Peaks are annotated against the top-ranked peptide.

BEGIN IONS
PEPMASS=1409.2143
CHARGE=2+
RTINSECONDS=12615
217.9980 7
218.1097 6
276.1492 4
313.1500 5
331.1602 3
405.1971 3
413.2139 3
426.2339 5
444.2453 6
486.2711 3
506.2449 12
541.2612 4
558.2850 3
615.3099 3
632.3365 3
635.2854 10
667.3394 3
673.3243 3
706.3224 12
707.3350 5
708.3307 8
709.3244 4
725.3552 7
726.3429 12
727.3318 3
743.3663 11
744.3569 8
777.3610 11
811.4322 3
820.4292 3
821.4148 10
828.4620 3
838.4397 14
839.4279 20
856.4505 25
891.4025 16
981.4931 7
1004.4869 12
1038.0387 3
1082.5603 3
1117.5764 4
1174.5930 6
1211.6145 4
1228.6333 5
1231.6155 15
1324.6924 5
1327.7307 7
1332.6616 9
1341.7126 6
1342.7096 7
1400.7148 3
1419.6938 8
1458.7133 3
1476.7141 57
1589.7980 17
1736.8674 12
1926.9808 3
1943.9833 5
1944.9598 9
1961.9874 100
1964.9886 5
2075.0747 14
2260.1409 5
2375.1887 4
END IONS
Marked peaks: 405.20 = y(3), 506.24 = y(4), 635.29 = y(5), 706.32 = y(6), 777.36 = y(7), 891.40 = y(8), 1004.49 = y(9), 1117.58 = y(10), 1174.59 = y(11), 1231.62 = y(12), 1332.66 = y(13), 1419.69 = y(14), 1476.71 = y(15), 1589.80 = y(16), 1736.87 = y(17), 1961.99 = y(19), 981.49 = y(19)²⁺, 2075.07 = y(20), 1038.04 = y(20)²⁺, 2260.14 = y(22), 331.16 = b(4), 444.25 = b(5), 558.29 = b(6), 615.31 = b(7), 743.37 = b(8), 856.45 = b(9), 1228.63 = b(12), 1341.71 = b(13), 1458.71 = y(15)-H2O, 1943.98 = y(19)-H2O, 1944.96 = y(19)-NH3, 313.15 = b(4)-H2O, 426.23 = b(5)-H2O, 541.26 = b(6)-NH3, 725.36 = b(8)-H2O, 726.34 = b(8)-NH3, 838.44 = b(9)-H2O, 839.43 = b(9)-NH3, 1324.69 = b(13)-NH3, 413.21 = internal LNGQ, 486.27 = internal LPQF, 1342.71 = b(13) M+1
Peptide candidates: {"TASALNGQLPQFIGSTGGLLNAAETEEK": 0.99}
Chemical formula: C121H197N33O44; Monoisotopic mass: 2816.4192 Da; Matched intensity: 83%; Neutral mass: 2816.414 Da; Stretches of unproven order: T1-A4, P10-Q11, E26-K28

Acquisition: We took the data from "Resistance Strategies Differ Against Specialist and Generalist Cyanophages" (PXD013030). Experimental condition: organism: Synechococcus; treatment: cyanophage infection. Enzymatic digestion was performed using trypsin. Spectra were recorded on Q Exactive using HCD fragmentation.